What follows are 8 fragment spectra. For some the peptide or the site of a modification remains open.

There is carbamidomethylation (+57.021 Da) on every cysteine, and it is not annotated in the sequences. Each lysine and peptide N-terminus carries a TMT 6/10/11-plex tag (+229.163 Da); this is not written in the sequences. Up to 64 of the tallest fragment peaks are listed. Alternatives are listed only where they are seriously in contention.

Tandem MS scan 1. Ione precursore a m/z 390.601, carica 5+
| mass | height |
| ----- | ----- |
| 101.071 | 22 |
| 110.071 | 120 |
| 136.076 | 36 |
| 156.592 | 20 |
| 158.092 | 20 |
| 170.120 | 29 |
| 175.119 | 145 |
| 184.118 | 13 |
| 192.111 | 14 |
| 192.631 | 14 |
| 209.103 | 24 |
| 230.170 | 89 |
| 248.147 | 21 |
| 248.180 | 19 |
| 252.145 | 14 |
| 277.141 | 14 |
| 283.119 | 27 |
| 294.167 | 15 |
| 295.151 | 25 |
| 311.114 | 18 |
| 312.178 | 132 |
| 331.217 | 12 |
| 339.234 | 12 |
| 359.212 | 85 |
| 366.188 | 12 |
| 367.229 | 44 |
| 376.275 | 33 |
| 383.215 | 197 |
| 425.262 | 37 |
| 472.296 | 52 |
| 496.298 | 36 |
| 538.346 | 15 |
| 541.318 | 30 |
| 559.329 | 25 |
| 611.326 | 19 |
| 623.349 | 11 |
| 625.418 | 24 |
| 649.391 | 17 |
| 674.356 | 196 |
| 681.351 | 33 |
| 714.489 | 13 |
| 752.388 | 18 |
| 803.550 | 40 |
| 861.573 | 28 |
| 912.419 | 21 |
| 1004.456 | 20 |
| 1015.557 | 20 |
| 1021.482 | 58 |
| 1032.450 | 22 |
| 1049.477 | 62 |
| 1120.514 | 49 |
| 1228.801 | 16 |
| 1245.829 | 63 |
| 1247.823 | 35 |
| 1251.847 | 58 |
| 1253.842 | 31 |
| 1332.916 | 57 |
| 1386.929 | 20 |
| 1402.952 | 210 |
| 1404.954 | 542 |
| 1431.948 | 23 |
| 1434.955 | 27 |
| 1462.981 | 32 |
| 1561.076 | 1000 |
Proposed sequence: HQADACHAYQIIHR 0.99
Share of listed intensity explained: 25%
Taxon: Homo sapiens
Order not fixed by the main ion series: A3-D4, Y9-Q10
Ion assignments:
- imm(Q), 101.071
- imm(H), 110.071
- imm(Y), 136.076
- y2^2, 156.592
- y1-17, 158.092
- y1, 175.119
- b1^2, 184.118
- intact tag, 230.170
- b2^2, 248.147
- y2-18, 294.167
- y2-17, 295.151
- y2, 312.178
- a1, 339.234
- b1, 367.229
- y3, 425.262
- y4, 538.346
- b4, 681.351
- b5, 752.388
- b6, 912.419
- a7, 1021.482
- b7-17, 1032.450
- b7, 1049.477
- b8, 1120.514

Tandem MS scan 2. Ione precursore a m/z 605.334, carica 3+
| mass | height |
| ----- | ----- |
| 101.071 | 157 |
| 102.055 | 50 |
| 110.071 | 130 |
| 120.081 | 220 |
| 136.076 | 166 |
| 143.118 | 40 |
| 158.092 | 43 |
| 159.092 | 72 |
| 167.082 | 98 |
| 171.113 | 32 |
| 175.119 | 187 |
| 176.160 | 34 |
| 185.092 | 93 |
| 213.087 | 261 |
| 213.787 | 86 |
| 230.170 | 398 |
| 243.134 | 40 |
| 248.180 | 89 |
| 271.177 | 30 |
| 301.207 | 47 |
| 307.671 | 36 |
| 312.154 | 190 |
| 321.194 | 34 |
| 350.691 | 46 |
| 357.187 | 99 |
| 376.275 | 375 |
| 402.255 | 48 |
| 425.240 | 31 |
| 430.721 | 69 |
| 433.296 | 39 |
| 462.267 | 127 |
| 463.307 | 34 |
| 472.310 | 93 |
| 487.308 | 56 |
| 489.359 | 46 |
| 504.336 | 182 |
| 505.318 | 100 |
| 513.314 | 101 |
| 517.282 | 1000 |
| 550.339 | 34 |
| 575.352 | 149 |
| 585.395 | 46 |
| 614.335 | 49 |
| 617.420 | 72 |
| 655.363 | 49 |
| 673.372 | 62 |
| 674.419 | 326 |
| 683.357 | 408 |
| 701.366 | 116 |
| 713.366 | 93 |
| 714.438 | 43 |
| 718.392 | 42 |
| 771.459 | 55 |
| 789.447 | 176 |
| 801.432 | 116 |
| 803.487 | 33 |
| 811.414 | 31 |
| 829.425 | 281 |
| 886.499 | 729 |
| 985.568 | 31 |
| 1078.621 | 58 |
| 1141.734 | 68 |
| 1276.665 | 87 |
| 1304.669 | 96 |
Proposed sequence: ATDPSQVPDVISSIR 0.99
Share of listed intensity explained: 63%
Taxon: Homo sapiens
Order not fixed by the main ion series: S12-I14
Ion assignments:
- imm(Q), 101.071
- y1-17, 158.092
- int PS-18, 167.082
- y1, 175.119
- int PS, 185.092
- int DP, 213.087
- intact tag, 230.170
- y2-17, 271.177
- b1, 301.207
- int VPD, 312.154
- b2, 402.255
- int PDVI, 425.240
- y4, 462.267
- b3, 517.282
- y5, 575.352
- b4, 614.335
- a5, 673.372
- y6, 674.419
- b5-18, 683.357
- b5, 701.366
- y7, 789.447
- a6, 801.432
- b6-18, 811.414
- b6, 829.425
- y8, 886.499
- y9, 985.568

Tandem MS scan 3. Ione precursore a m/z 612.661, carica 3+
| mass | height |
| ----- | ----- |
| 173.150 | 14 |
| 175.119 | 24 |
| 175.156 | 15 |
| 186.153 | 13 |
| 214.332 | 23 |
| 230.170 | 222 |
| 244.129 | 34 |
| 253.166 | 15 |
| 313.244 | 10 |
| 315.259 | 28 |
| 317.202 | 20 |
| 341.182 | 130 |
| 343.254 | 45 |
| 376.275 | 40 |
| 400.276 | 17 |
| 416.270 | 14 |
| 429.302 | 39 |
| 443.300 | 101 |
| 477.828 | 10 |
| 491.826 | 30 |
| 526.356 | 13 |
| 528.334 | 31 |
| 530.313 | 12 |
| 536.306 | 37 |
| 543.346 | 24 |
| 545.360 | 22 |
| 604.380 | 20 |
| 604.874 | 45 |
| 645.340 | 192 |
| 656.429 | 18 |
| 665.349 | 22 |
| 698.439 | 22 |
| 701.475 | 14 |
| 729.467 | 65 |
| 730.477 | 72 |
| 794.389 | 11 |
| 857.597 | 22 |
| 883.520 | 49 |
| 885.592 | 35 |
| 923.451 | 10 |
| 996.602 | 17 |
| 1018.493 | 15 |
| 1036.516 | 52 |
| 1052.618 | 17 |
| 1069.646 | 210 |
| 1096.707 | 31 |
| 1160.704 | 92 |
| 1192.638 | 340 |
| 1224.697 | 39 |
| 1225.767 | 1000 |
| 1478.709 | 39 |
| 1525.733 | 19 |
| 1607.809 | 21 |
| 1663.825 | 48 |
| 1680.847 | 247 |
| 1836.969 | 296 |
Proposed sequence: SVNDLRQEECK 0.90
Share of listed intensity explained: 14%
Taxon: Homo sapiens
Order not fixed by the main ion series: L5-Q7
Ion assignments:
- intact tag, 230.170
- b1, 317.202
- y1, 376.275
- b2, 416.270
- b3, 530.313
- y2, 536.306
- b4, 645.340
- y3, 665.349
- y4, 794.389

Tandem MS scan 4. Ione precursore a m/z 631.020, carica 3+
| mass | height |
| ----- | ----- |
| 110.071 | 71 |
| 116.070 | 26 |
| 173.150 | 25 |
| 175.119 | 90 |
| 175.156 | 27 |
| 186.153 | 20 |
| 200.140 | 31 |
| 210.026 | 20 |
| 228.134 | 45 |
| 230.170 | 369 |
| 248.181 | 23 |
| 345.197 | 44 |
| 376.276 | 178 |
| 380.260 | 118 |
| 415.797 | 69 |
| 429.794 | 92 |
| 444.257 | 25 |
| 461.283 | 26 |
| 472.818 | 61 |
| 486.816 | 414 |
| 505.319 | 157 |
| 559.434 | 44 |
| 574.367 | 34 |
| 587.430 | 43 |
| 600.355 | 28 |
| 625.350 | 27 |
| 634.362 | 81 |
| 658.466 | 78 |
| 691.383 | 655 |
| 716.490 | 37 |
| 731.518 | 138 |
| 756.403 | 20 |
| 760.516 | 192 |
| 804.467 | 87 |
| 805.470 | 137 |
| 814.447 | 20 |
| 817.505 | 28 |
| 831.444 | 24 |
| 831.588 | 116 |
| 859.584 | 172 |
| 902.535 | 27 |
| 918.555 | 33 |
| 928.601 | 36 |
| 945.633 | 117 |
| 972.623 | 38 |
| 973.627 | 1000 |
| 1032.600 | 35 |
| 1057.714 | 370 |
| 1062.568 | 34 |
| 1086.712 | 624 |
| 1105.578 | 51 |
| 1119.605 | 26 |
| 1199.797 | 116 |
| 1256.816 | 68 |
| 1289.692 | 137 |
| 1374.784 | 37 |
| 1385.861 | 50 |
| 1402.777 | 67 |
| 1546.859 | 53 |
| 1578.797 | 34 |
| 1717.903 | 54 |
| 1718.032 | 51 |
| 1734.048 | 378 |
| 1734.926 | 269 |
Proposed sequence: DAKECLNLLSNR 0.90
Share of listed intensity explained: 12%
Taxon: Homo sapiens
Order not fixed by the main ion series: A2-E4, L6-N7, L9-N11
Ion assignments:
- y1, 175.119
- intact tag, 230.170
- b1, 345.197
- prec-17^3, 625.350
- b4, 902.535
- b5, 1062.568
- b7, 1289.692
- a8, 1374.784
- b8, 1402.777
- y11, 1546.859

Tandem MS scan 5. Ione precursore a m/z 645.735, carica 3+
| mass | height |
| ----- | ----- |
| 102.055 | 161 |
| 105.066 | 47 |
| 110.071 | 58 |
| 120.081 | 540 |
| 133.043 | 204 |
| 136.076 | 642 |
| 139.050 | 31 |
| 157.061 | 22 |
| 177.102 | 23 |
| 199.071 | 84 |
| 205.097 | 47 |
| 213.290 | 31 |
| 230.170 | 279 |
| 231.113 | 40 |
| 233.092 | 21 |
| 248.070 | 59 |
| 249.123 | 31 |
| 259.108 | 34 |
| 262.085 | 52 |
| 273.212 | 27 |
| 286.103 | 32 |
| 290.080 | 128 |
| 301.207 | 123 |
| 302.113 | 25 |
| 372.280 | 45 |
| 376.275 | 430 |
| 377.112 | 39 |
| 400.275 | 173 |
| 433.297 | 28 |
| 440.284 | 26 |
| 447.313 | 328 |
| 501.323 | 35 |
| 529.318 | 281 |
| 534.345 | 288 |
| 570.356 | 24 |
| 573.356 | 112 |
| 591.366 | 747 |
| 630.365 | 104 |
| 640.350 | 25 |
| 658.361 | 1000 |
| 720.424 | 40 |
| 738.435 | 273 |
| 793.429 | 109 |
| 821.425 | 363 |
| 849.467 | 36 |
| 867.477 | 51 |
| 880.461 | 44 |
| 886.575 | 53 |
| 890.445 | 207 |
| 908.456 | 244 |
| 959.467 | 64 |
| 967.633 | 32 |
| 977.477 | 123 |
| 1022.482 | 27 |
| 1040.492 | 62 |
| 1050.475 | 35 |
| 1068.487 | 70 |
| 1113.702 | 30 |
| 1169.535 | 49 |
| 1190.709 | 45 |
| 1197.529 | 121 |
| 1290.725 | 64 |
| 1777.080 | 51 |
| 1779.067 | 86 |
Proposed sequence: GIISPVGDAYKK 0.65; or something else 0.35
Ion assignments:
- imm(Y), 136.076
- intact tag, 230.170
- a2, 372.280
- y1, 376.275
- b2, 400.275
- y3-17^2, 440.284
- y6^2, 570.356
- y4, 967.633

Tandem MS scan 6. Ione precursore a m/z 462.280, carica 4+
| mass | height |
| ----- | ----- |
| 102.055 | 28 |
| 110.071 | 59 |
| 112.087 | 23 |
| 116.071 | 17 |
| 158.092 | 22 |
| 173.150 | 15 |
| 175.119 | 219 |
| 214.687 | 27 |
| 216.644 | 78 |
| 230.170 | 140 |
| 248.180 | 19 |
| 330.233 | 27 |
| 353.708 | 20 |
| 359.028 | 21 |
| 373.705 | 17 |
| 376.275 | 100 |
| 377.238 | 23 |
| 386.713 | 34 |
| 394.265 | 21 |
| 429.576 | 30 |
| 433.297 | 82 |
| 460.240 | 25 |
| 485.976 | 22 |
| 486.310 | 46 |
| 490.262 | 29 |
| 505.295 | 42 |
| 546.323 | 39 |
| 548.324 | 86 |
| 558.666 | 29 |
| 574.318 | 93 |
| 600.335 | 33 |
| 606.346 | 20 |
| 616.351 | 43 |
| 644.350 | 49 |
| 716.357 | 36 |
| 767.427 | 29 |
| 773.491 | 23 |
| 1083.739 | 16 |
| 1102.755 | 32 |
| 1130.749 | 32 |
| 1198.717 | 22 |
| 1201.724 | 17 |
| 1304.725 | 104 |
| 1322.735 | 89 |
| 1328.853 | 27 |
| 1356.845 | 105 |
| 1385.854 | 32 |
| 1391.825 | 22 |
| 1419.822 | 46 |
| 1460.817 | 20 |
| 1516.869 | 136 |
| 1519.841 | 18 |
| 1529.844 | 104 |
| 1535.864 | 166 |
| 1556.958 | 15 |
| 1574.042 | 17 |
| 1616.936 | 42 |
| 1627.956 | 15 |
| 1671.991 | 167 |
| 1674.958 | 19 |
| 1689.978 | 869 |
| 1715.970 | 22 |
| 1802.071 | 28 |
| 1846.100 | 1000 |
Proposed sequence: GKEKPEVTDR 0.90
Share of listed intensity explained: 40%
Taxon: Homo sapiens
Order not fixed by the main ion series: G1-E3, P5-E6
Ion assignments:
- imm(E), 102.055
- imm(R-17), 112.087
- y1-17, 158.092
- y1, 175.119
- intact tag, 230.170
- b7^3, 485.976
- y4, 490.262
- y6, 716.357
- b3, 773.491
- a4, 1102.755
- b4, 1130.749
- a6, 1328.853
- b6, 1356.845
- b8, 1556.958
- b9, 1671.991
- prec, 1846.100

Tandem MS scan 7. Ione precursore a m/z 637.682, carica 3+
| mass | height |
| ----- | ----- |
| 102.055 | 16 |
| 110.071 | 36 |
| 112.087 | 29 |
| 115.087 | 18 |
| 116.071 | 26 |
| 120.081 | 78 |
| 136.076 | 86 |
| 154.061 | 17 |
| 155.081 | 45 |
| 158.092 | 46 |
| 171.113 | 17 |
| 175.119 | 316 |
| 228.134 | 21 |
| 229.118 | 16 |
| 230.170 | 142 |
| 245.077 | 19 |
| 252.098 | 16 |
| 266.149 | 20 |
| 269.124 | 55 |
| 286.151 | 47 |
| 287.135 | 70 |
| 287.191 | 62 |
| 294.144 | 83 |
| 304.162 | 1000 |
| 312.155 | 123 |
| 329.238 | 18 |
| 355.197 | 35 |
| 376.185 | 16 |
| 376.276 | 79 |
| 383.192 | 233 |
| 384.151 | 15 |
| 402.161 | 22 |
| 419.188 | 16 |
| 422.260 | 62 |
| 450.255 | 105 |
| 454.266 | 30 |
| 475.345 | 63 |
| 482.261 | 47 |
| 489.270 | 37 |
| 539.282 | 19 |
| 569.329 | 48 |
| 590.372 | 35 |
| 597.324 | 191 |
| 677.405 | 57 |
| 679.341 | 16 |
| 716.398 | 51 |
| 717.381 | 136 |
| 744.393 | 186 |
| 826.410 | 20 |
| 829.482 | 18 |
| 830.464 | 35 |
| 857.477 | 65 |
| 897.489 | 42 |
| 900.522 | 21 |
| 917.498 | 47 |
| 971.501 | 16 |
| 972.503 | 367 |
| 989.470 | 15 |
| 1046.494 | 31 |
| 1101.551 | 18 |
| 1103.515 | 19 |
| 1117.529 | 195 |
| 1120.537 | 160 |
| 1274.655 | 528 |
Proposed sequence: VCLDLSPGYSDVK 0.90
Share of listed intensity explained: 14%
Taxon: Homo sapiens
Order not fixed by the main ion series: L3-D4, G8-Y9
Ion assignments:
- imm(Y), 136.076
- intact tag, 230.170
- b1, 329.238
- y1, 376.276
- y2, 475.345
- b2, 489.270
- y3, 590.372
- y4, 677.405
- b4, 717.381
- b5, 830.464
- y6, 897.489
- b6, 917.498

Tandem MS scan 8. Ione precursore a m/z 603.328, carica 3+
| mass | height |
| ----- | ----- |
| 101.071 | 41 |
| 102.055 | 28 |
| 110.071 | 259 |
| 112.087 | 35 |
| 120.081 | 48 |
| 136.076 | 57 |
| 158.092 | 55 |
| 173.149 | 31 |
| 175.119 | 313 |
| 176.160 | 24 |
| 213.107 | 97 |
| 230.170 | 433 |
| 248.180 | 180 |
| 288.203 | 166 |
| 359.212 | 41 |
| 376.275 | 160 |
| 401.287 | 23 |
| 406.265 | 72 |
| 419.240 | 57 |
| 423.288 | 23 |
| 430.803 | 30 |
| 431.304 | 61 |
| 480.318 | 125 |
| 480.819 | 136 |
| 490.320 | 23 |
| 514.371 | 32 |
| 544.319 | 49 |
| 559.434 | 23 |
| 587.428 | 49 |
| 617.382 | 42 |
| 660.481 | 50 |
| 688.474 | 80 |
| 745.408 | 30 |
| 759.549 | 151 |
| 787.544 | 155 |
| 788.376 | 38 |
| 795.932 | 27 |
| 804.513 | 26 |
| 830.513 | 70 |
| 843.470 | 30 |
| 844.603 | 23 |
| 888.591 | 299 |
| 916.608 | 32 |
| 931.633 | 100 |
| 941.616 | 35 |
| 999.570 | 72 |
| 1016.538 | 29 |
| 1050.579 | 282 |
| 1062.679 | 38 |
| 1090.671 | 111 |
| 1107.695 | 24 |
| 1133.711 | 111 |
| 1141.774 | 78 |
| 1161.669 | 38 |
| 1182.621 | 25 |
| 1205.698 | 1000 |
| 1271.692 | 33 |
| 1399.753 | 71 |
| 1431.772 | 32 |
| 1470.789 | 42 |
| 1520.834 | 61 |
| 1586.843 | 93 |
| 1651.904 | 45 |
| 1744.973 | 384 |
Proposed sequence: M(+15.99)FGIDRDAIAQAVR 0.90
Share of listed intensity explained: 20%
Taxon: Homo sapiens
Order not fixed by the main ion series: F2-D5, D7-I9, A10-V13
Ion assignments:
- imm(Q), 101.071
- imm(R-17), 112.087
- imm(F), 120.081
- y1-17, 158.092
- y1, 175.119
- intact tag, 230.170
- y5, 544.319
- b5-64, 745.408
- y8, 843.470
- y9, 999.570
- b7-64, 1016.538
- b10-64, 1271.692
- b11-64, 1399.753
- y13, 1431.772
- b12-64, 1470.789

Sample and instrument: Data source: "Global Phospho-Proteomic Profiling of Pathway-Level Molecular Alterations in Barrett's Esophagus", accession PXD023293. The origin of the sample is Homo sapiens. The sample was digested using trypsin. Acquired on Q Exactive HF-X. Fragment peaks have been charge-reduced to 1+ wherever their charge could be determined.